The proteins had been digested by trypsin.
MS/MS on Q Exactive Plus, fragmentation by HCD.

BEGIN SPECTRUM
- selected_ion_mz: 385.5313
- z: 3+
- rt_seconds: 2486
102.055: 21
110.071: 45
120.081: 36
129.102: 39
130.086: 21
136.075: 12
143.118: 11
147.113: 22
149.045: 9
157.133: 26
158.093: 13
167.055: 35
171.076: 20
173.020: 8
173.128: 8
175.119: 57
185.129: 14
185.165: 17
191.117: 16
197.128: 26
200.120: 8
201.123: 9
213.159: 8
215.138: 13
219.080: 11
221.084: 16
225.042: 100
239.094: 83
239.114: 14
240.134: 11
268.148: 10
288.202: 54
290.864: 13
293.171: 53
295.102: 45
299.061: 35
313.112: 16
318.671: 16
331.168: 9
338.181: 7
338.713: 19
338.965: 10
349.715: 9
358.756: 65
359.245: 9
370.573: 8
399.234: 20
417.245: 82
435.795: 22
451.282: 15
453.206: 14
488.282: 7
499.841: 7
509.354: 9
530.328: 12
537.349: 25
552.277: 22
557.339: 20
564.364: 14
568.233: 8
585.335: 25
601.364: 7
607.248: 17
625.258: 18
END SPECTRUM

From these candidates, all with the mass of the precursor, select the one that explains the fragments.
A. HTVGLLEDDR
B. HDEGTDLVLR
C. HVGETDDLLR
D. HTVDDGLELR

Choose D, HTVDDGLELR.

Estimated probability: 99%
Identified fragments:
102.06,imm(E)
110.07,imm(H)
158.09,y1-NH3
175.12,y1
200.12,y3-H2O^2+
239.11,b2
288.20,y2
338.18,b3
399.23,y3-H2O
417.25,y3
453.21,b4
530.33,y4
568.23,b5
607.25,b6-H2O
625.26,b6